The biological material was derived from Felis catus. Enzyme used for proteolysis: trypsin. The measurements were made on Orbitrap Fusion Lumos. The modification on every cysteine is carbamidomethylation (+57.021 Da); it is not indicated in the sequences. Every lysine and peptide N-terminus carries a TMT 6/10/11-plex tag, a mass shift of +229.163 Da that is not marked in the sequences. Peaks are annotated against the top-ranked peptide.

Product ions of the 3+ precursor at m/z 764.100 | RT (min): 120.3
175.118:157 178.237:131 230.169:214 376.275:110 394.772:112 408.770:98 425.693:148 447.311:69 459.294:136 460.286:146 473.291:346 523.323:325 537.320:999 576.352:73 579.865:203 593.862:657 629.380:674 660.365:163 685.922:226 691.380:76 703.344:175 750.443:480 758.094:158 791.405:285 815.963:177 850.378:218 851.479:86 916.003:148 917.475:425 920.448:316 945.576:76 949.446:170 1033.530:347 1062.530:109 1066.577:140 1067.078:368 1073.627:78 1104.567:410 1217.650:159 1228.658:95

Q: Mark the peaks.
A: y1 +R = 175.118, y4 +LTA = 460.286, y6 +AE = 660.365, y7 +M = 791.405, y8 +E = 920.448, y9 +L = 1033.530, y10 +A = 1104.567, y11 +L = 1217.650, b3²⁺ +KTQ = 408.770, b4 +E = 945.576, b4²⁺ = 473.291, b5 +Q = 1073.627, b5²⁺ = 537.320, b6²⁺ +L = 593.862, b7²⁺ +A = 629.380, b8²⁺ +L = 685.922, b9²⁺ +E = 750.443, b10²⁺ +M = 815.963, b11²⁺ +A = 851.479, b12²⁺ +E = 916.003, prec-H2O³⁺ = 758.094, tag ion = 230.169

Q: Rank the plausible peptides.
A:
- KTQEQLALEMAELTAR - 99%
Likely co-fragmented peptide: DGDSVM(+15.99)VLPTIPEDEAK, 3+, precursor 764.07. Ions: y1 = 376.275, y2 = 447.311, y3 = 576.352, y4 = 691.380, b5 = 703.344, b6 = 850.378, y6 = 917.475, b7 = 949.446, b8 = 1062.530, y9 = 1228.658